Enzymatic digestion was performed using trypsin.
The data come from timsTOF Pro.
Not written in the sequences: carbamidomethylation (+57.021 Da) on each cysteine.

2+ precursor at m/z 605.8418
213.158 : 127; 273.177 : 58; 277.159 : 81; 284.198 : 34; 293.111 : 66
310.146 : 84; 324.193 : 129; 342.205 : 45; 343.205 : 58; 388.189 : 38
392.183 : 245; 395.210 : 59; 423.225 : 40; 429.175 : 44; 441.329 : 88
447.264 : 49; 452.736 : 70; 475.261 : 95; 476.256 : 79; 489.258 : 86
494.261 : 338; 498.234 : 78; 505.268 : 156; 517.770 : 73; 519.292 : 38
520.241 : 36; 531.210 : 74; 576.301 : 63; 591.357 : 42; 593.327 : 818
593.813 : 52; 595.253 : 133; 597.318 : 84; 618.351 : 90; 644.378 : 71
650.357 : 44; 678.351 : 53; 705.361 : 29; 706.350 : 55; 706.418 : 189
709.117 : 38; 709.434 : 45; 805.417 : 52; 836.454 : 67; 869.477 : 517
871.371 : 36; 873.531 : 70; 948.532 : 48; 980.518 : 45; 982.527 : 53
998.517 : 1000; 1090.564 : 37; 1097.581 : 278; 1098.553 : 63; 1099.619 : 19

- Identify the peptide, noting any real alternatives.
  LVEYLVAEFK
ID confidence: near certain

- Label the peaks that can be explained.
  213.16 b2
277.16 y2-NH3
284.20 LVA internal
324.19 b3-H2O
342.21 b3
392.18 VEY internal
423.23 y3
447.26 YLVA internal
476.26 y4-H2O
494.26 y4
505.27 b4
576.30 y5-NH3
593.33 y5
597.32 parent-NH3(2+)
618.35 b5
706.42 y6
869.48 y7
980.52 y8-H2O
998.52 y8
1097.58 y9

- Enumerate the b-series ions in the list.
  b2, b3, b4 and b5.